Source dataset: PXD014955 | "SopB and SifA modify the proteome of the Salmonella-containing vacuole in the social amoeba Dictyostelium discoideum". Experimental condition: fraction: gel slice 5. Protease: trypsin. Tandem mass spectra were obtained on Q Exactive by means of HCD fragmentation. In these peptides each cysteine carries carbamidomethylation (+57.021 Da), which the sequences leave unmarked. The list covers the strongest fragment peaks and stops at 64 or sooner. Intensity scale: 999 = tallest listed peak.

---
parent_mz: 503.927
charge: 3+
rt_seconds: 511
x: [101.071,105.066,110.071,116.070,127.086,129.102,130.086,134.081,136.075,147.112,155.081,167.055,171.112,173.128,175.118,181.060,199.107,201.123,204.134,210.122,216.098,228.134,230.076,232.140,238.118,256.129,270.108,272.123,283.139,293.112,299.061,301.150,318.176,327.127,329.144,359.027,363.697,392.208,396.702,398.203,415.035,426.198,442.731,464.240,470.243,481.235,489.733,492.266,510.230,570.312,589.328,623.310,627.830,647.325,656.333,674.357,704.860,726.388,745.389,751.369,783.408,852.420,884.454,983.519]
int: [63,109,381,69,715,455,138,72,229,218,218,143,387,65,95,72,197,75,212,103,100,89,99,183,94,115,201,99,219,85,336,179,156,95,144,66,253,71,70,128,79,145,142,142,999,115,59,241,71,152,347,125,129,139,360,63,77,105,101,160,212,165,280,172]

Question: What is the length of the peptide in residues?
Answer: Residue count: 16.

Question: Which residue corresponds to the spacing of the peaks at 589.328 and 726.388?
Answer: Gap 137.060: histidine (H), residue mass 137.059.

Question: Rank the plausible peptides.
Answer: TPGDGVVTGHGTINGK, secure, 99%

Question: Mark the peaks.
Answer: y1 at 147.112 | y2 at 204.134 | y3 at 318.176 | y6 at 589.328 | y7 at 726.388 | y7^2+ at 363.697 | y8 at 783.408 | y8^2+ at 392.208 | y9 at 884.454 | y9^2+ at 442.731 | y10 at 983.519 | y10^2+ at 492.266 | y12^2+ at 570.312 | y14^2+ at 656.333 | y15^2+ at 704.860 | y15^3+ at 470.243 | b2 at 199.107 | b3 at 256.129 | b11^2+ at 489.733 | y1-18 at 129.102 | y1-17 at 130.086 | y3-17 at 301.150 | y14-18^2+ at 647.325 | b3-18 at 238.118 | a2 at 171.112 | a3 at 228.134 | int. PG-28 at 127.086 | int. PG at 155.081 | int. VT-28 at 173.128 | int. VT at 201.123 | int. GDG at 230.076 | int. PGD at 270.108 | int. DGV at 272.123 | int. PGDG at 327.127 | int. GDGV at 329.144 | int. PGDGV at 426.198 | imm(H) at 110.071